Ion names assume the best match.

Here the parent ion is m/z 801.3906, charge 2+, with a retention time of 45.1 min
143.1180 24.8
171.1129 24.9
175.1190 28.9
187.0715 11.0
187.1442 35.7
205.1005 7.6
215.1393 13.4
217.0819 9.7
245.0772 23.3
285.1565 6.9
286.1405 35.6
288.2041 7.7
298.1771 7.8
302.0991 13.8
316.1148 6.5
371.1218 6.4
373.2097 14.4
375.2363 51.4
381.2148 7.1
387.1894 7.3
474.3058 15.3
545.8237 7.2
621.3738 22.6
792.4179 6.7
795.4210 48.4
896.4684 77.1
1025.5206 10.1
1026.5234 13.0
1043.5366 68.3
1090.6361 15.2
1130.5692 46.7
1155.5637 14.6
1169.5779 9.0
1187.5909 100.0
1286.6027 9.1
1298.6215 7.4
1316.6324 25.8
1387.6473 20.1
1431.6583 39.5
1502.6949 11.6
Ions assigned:
175.1190: y1
288.2041: y2
375.2363: y3
474.3058: y4
621.3738: y5
795.4210: y6
896.4684: y7
1043.5366: y8
1130.5692: y9
1187.5909: y10
1316.6324: y11
1431.6583: y12
1502.6949: y13
171.1129: b2
286.1405: b3
1025.5206: y8-18
1169.5779: y10-18
1298.6215: y11-18
143.1180: a2
187.0715: int AD
217.0819: int DE-28
245.0772: int DE
302.0991: int DEG
316.1148: int ADE
Matches: {"VADEGSFTC(pam)FVSIR": 0.90}
Mods: propionamide on C9; Molecular formula: C70H108N18O23S; Calculated monoisotopic mass: 1600.7555 Da; Precursor error: +6.9 ppm; From protein: CD276 antigen (CD276, Q5ZPR3); Taxon: Homo sapiens; Measured neutral mass: 1600.767 Da

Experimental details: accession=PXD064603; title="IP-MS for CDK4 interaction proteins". The origin of the sample is Homo sapiens. Experimental condition: strain: HEK-293T; material: cells; genotype: Flag empty vector; treatment: anti-Flag immunoprecipitation; time: 48 h after transfection; extract: Flag M2-agarose pull-down, SDS-PAGE. The digesting enzyme was trypsin. Recorded with HCD fragmentation (instrument: Orbitrap Fusion Lumos).